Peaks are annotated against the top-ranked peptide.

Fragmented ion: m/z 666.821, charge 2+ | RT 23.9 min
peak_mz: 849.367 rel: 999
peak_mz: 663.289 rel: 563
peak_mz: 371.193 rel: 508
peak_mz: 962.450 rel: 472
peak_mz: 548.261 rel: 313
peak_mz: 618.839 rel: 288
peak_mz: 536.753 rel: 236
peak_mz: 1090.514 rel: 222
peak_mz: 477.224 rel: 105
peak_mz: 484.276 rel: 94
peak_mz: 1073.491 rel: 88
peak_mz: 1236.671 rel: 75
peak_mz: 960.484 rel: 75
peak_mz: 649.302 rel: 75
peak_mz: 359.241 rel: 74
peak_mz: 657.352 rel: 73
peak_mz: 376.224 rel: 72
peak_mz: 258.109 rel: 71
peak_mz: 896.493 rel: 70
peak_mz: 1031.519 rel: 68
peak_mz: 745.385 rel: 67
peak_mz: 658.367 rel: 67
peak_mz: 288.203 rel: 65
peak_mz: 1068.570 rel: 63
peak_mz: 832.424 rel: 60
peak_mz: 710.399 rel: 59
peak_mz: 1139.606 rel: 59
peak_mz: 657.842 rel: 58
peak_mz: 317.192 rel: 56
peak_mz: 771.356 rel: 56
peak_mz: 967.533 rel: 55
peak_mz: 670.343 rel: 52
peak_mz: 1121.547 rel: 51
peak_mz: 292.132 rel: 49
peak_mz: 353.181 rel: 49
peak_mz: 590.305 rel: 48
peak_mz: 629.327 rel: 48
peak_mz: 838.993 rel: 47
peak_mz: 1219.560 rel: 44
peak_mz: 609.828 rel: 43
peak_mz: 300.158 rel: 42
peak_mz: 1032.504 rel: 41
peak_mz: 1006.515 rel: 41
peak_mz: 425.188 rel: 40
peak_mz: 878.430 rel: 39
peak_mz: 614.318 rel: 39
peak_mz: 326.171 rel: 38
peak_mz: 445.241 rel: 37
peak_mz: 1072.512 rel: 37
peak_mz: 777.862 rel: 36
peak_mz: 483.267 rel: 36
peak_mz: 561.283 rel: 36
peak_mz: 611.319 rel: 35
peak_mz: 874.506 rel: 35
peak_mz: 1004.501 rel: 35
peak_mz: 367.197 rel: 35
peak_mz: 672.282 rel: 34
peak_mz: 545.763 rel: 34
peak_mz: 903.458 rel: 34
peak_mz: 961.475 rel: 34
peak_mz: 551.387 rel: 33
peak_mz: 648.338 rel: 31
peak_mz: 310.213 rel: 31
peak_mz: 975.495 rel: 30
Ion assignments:
258.11	internal EQ
317.19	y3+
353.18	b3-H2O+
371.19	b3+
425.19	y7++
477.22	y4+
484.28	b4+
536.75	y9-H2O++
545.76	y9++
548.26	y5+
663.29	y6+
849.37	y7+
962.45	y8+
1073.49	y9-NH3+
1090.51	y9+
1219.56	y10+
Best match: LEQLWDAC[Carbamidomethyl]AAR
Certainty: almost certain, 99%
Mods: carbamidomethylation on C8; Theoretical neutral mass: 1331.6292 Da; Species: Myxococcus xanthus; Observed mass: 1331.627 Da; Residues whose order the peaks leave open: A9-R11

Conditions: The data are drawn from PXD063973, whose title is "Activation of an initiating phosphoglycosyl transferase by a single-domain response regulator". Species: Myxococcus xanthus DK 1622. Sample conditions: strain: DK1622 background; material: cells. Protease: trypsin. Which instrument and fragmentation? Orbitrap Exploris 480 and HCD.